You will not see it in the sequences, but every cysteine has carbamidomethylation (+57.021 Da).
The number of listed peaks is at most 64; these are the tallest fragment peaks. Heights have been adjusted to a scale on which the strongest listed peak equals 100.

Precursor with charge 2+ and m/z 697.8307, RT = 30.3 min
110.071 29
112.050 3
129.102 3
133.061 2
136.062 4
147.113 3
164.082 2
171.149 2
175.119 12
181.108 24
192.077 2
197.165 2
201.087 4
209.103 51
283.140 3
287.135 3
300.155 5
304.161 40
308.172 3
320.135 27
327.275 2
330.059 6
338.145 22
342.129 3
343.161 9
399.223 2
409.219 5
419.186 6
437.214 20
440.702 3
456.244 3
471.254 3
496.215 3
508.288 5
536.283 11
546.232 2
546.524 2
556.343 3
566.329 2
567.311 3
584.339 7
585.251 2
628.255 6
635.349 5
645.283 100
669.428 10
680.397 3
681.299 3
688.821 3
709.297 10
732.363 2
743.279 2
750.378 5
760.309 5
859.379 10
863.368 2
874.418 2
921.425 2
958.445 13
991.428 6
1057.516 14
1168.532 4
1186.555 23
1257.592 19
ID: HAEVVVDPEDER
ID confidence: 99%
Alternative assignments: n/a
PTMs: none
Formula: C58H91N17O23
Error: -0.4 ppm
Cleavages seen: 10 of 11
From protein: Bystin (BYSL, Q13895)
Organism: Homo sapiens
Peak annotations:
110.071  H immonium
175.119  y1
181.108  a2
201.087  int AE
209.103  b2
287.135  y2-NH3
300.155  int AEV
304.161  y2
320.135  b3-H2O
338.145  b3
342.129  int DPE
399.223  int AEVV
409.219  a4
419.186  y3
437.214  b4
508.288  a5
536.283  b5
628.255  y5-NH3
635.349  b6
645.283  y5
688.821  precursor-H2O++
732.363  b7-H2O
743.279  y6-NH3
750.378  b7
760.309  y6
859.379  y7
958.445  y8
1057.516  y9
1186.555  y10
1257.592  y11

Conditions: Derived from Homo sapiens. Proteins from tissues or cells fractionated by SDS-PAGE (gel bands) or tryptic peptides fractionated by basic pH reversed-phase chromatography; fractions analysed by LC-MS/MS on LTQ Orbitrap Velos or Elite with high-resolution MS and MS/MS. Frag. method: HCD.